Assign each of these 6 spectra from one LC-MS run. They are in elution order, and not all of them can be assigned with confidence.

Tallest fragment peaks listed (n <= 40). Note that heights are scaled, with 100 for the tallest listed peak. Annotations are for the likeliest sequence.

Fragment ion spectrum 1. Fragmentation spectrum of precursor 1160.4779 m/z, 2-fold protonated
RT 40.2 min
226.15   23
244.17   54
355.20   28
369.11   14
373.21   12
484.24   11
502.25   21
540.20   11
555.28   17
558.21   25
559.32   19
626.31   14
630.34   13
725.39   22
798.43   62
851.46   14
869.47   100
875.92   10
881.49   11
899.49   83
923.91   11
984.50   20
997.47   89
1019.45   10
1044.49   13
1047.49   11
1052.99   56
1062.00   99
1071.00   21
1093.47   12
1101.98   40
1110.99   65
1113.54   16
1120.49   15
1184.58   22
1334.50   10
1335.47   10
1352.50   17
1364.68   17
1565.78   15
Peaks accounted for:
  869.47 y8+
  1110.99 parent-H3PO4++
  798.43 y7+
  244.17 y2+
  355.20 y3-H2O+
  558.21 b6-H3PO4+
  226.15 y2-H2O+
  1184.58 y11+
  502.25 y4+
  984.50 y9+
  1352.50 b13-H3PO4+
  555.28 int(PAKEE)
  1113.54 y10+
  1565.78 y15-H3PO4+
  851.46 y8-H2O+
  630.34 y5+
  373.21 y3+
  484.24 y4-H2O+
  923.91 y17-H3PO4++
Possible peptides:
1) ASTDNS[+79.9663]PS[+79.9663]SKAEDAPAKEEPK selected as M+1 (confidence 0.45)
2) ASTDNS[+79.9663]PSS[+79.9663]KAEDAPAKEEPK selected as M+1 (confidence 0.40)

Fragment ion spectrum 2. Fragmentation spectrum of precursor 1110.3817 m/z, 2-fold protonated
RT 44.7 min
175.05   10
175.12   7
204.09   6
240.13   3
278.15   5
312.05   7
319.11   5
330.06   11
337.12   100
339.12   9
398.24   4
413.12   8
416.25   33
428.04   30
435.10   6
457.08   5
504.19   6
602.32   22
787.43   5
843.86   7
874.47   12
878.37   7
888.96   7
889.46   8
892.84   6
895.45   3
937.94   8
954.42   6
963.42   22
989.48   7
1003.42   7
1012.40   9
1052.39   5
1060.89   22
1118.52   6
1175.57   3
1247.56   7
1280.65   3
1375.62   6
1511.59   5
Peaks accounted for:
  416.25 y4+
  602.32 y6+
  874.47 y9+
  989.48 y10+
  1247.56 y12+
  892.84 y17-H3PO4++
  1118.52 y11+
  787.43 y8+
  398.24 y4-H2O+
  240.13 b3-H3PO4+
Possible peptides:
1) GLS[+79.9663]GS[+79.9663]S[+79.9663]EDEEDSGKGEPTAK (confidence 0.85)
Calculated monoisotopic mass: 2218.7593 Da

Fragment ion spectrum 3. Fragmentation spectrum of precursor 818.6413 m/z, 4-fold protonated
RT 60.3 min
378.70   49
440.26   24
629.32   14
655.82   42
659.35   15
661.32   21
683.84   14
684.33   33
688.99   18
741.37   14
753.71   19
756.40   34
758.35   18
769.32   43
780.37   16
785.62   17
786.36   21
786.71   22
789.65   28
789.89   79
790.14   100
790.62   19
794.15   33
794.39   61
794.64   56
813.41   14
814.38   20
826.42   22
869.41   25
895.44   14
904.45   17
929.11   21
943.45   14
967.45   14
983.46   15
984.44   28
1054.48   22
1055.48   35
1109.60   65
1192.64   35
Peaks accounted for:
  794.39 y7-H2O+
  794.15 parent-H3PO4++++
  684.33 y6+
  869.41 y8+
  440.26 y4+
  1054.48 y10+
  826.42 b18++
  661.32 b14-H2O++
  814.38 parent-NH3++++
  904.45 b20-H3PO4++
  983.46 y9+
  683.84 y13++
  741.37 b16++
  967.45 y29+++
  629.32 b7+
Possible peptides:
1) TAAKGEAAAERPGEAAVAS[+79.9663]SPSKANGQEN[+0.9840]GHVK (confidence 0.75)

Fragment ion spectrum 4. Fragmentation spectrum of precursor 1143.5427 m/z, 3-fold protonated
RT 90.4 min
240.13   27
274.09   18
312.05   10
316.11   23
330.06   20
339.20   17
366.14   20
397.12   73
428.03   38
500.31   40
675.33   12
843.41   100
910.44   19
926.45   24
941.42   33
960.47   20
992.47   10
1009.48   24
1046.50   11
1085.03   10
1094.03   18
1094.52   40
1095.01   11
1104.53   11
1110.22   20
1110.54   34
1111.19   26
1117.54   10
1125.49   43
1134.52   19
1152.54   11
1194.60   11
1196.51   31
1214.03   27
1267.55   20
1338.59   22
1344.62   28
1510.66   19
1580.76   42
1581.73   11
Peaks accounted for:
  843.41 y9+
  1110.54 parent-H3PO4+++
  941.42 b9+
  1196.51 y12+
  240.13 int(APA)
  926.45 y10-H3PO4+
  316.11 b3+
  1338.59 y14+
  1267.55 y13+
  1510.66 y16+
  339.20 int(VPAA)
  675.33 y7+
Possible peptides:
1) AEDAPAKEEPKQADVPAAVTAAAATT[+79.9663]PAAEDAAAK selected as M+1 (confidence 0.45)
2) AEDAPAKEEPKQ[+0.9840]ADVPAAVTAAAAT[+79.9663]TPAAEDAAAK (confidence 0.45)

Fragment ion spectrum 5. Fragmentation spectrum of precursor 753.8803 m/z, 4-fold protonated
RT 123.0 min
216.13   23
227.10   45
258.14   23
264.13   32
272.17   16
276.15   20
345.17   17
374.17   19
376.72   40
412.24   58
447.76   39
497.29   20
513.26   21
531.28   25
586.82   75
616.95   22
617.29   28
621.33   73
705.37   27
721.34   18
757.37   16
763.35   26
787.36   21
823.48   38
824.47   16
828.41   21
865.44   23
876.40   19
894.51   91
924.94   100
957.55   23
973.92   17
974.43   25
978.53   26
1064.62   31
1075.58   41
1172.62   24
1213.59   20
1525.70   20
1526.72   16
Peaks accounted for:
  924.94 y16-H3PO4++
  894.51 b10+
  412.24 b9++
  227.10 int(PE)
  376.72 b8++
  447.76 b10++
  823.48 b9+
  1064.62 b12+
  763.35 y6+
  974.43 y16++ M+1
  258.14 y2-H2O+
  1213.59 y10-NH3+
  276.15 y2+
  497.29 b11++
  876.40 y15-H3PO4++
  973.92 y16++
Possible peptides:
1) VRPGSALAAAVAPPEPS[+79.9663]EPVRDVSWDEK selected as M+2 (confidence 0.55)
2) VRPGSALAAAVAPPEPSEPVRDVS[+79.9663]WDEK selected as M+2 (confidence 0.30)
Organism: Macaca mulatta

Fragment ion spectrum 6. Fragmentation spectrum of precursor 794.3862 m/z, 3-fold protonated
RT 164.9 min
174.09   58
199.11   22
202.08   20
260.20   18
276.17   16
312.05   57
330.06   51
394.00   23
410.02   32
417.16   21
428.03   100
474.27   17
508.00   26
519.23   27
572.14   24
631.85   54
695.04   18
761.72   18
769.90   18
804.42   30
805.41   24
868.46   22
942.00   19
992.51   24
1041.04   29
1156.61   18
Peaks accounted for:
  174.09 a2+
  631.85 y11++
  804.42 y14-H3PO4++
  1041.04 y18-H3PO4++
  992.51 y17-H3PO4++
  868.46 y15-H3PO4++
  202.08 b2+
  942.00 y16-H3PO4++
  260.20 y2+
  769.90 y13++
  474.27 int(PTFK)
Possible peptides:
1) NSPTFKS[+79.9663]FEERVETTVTSLK selected as M+1 (confidence 0.45)
2) NSPTFKSFEERVETTVTS[+79.9663]LK selected as M+1 (confidence 0.25)
3) NSPTFKSFEERVETT[+79.9663]VTSLK selected as M+1 (confidence 0.05)
4) NSPTFKSFEERVET[+79.9663]TVTSLK selected as M+1 (confidence 0.05)

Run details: The study covers Macaca mulatta and Rattus norvegicus. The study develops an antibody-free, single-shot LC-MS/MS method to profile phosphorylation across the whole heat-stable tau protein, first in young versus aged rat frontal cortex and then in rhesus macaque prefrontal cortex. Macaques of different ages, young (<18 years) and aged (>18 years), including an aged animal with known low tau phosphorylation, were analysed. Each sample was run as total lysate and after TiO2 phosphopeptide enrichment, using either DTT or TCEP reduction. Sample details: material: dorsolateral prefrontal cortex; time: 25.3 years of age; age group: aged; extract: heat-stable fraction, TiO2 phosphopeptide enrichment. Digestion protease: trypsin. The mass spectrometer used for acquisition was Q Exactive.